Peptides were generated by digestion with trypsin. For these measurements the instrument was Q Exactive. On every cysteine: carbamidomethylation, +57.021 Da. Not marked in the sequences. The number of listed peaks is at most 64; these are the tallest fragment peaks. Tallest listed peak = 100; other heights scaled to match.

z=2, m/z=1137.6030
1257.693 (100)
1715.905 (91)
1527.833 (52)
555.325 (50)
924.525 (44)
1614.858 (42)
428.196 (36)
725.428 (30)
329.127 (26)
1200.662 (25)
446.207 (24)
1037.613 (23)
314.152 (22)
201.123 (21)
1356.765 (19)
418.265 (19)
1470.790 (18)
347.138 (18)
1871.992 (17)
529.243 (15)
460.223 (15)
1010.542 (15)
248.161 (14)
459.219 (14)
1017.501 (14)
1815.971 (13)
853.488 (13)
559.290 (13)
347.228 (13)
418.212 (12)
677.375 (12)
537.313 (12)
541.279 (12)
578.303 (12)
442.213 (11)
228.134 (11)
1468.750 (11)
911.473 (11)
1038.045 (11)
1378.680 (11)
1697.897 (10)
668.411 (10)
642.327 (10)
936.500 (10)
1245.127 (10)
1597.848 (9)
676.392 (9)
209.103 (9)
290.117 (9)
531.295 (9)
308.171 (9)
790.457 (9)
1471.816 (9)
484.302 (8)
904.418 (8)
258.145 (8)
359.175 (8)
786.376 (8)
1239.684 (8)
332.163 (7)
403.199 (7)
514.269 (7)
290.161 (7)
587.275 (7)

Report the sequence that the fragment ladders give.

For the precursor at m/z 1137.6030 in charge state 2+, the neutral mass is 2273.191 Da.

y ions, from the C-terminus, starting at water plus a proton (19.018):
y2 248.161: +229.143 = a gap that fits K + T (order open)
y3 347.228: +99.067 = V
y4 418.265: +71.037 = A
y5 555.325: +137.060 = H
y6 668.411: +113.086 = L/I
y7 725.428: +57.017 = G
y8 853.488: +128.060 = Q
y9 924.525: +71.037 = A
y10 1037.613: +113.088 = L/I
y11 1200.662: +163.049 = Y
y12 1257.693: +57.031 = G
y13 1356.765: +99.072 = V
y15 1527.833: +171.068 = a gap that fits G + N (order open)
y16 1614.858: +87.025 = S
y17 1715.905: +101.047 = T
y? 1871.992: +156.087 = a gap that fits R, or G + V (order open)
Subtracting the last y ion from MH+: 402.21 = an unresolved gap

b fragments, read from the N-terminus, starting with one proton (1.007):
b2 201.123: +200.116 = a gap that fits L/I + S, or T + V (order open)
b3 332.163: +131.040 = M
b4 403.199: +71.036 = A
b5 460.223: +57.024 = G
b6 559.290: +99.067 = V
b? 1017.501: +458.211 = an unresolved gap

That gives <gap 200.116>MAGVTS<gap 171.068>VGYLAQGLHAV<gap 229.143>; these steps do not settle the rest. L is written for L/I.

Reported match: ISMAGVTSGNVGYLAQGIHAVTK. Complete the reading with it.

Gap 200.116 -> IS (200.116)
Gap 171.068 -> GN (171.064)
Gap 229.143 -> TK (229.143)
The whole peptide comes to 2273.184 Da, against 2273.191 measured.

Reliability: 99%
Identified fragments: 248.161 (y2) | 347.228 (y3) | 418.265 (y4) | 555.325 (y5) | 668.411 (y6) | 725.428 (y7) | 853.488 (y8) | 924.525 (y9) | 1037.613 (y10) | 1200.662 (y11) | 1257.693 (y12) | 1356.765 (y13) | 1527.833 (y15) | 1614.858 (y16) | 1715.905 (y17) | 1871.992 (y19) | 936.500 (y19++) | 201.123 (b2) | 332.163 (b3) | 403.199 (b4) | 460.223 (b5) | 559.290 (b6) | 1017.501 (b11) | 537.313 (y5-H2O) | 1239.684 (y12-H2O) | 1697.897 (y17-H2O) | 314.152 (b3-H2O) | 442.213 (b5-H2O) | 541.279 (b6-H2O) | 642.327 (b7-H2O) | 786.376 (b9-H2O) | 531.295 (a6) | 209.103 (int HA) | 228.134 (int AGV) | 258.145 (int GVT) | 290.117 (int SMA) | 308.171 (int GIH) | 347.138 (int SMAG) | 359.175 (int MAGV)